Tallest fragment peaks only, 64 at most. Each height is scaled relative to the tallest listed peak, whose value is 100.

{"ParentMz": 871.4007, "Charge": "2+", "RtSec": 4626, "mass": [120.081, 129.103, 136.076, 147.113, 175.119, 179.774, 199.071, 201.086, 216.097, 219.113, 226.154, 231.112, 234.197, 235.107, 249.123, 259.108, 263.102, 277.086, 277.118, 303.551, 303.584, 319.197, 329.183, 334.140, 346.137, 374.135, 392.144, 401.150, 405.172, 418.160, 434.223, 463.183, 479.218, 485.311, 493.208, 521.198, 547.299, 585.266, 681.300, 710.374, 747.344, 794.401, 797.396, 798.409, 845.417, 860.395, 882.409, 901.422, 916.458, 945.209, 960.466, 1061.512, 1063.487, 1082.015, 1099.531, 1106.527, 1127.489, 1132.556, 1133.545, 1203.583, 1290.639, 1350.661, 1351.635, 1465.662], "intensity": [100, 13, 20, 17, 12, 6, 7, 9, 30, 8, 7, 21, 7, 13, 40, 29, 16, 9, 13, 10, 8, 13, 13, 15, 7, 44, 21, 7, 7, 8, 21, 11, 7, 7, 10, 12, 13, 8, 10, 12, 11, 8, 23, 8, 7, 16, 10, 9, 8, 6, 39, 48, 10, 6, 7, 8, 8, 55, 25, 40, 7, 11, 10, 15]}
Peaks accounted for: 120.081 is imm. F, 1132.556 is y10, 1061.512 is y9, 374.135 is b3-18, 249.123 is a2, 1203.583 is y11, 960.466 is y8, 259.108 is b2-18, 797.396 is y7, 434.223 is y4, 392.144 is b3, 136.076 is imm. Y, 147.113 is y1, 263.102 is internal FD, 1465.662 is y13, 334.140 is internal DFA, 277.118 is b2, 129.103 is y1-18, 319.197 is y3, 547.299 is y5, 235.107 is internal FD-28, 521.198 is b4-18, 710.374 is y6, 1350.661 is y12, 681.300 is b6, 219.113 is internal FA
Putative IDs:
1. EFDFAATYSYLDTAK: very high
Modifications: none; Formula: C81H112N16O27; Backbone bonds with an ion: 12 of 14; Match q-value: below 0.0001; Precursor neutral mass: 1740.787 Da; Order not shown by the fragments: E1-F2, T13-A14

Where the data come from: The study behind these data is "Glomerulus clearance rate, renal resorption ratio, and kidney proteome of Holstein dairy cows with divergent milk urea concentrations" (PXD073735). organism=Bos taurus. Conditions of this sample: strain: German Holstein; material: kidney cortex and medulla; medium: total mixed ration, 15% crude protein. The digesting enzyme was trypsin. Tandem mass spectra were obtained on Q Exactive HF.